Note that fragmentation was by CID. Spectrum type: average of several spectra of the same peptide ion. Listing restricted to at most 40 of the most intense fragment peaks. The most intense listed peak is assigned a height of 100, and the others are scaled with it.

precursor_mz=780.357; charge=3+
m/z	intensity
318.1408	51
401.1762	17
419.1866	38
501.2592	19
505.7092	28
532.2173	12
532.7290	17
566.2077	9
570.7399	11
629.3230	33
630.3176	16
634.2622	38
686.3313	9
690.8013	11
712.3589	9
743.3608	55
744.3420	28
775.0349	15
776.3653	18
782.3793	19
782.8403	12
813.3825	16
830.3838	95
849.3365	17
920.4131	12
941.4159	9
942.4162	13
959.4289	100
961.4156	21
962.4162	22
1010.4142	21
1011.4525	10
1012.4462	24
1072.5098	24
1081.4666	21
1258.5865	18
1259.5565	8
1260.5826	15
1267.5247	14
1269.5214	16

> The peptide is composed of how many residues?
Peptide length = 23 residues.

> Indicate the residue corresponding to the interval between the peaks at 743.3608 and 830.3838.
Here the gap is 87.0230, a match for serine (S) with its residue mass of 87.0320.

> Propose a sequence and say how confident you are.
{"M(ox)GITPIM(ox)M(ox)SAGELESGNAGEPAK": "very high, 99%"}

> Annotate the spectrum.
318.1408	b3
401.1762	b4-H2O
419.1866	b4
501.2592	y5
629.3230	b6
630.3176	b6 13C
686.3313	y7
712.3589	b7-CH4SO
743.3608	y8
776.3653	b7
813.3825	y9-NH3
830.3838	y9
941.4159	y10-H2O
942.4162	y10-NH3
959.4289	y10
1010.4142	b9
1011.4525	y20++
1072.5098	y11
1081.4666	b10
1258.5865	y13
1267.5247	b12

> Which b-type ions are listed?
b3, b4, b6, b7, b9, b10 and b12.

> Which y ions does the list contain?
y5, y7, y8, y9, y10, y11, y13 and y20.

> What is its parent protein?
Ribulose bisphosphate carboxylase/oxygenase activase, chloroplastic (RCA1, Q9ZT00), residues 178 to 200.

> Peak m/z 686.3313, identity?
The ion y7 gives the peak at m/z 686.3313; it corresponds to the last 7 residues (NAGEPAK), charge 1+.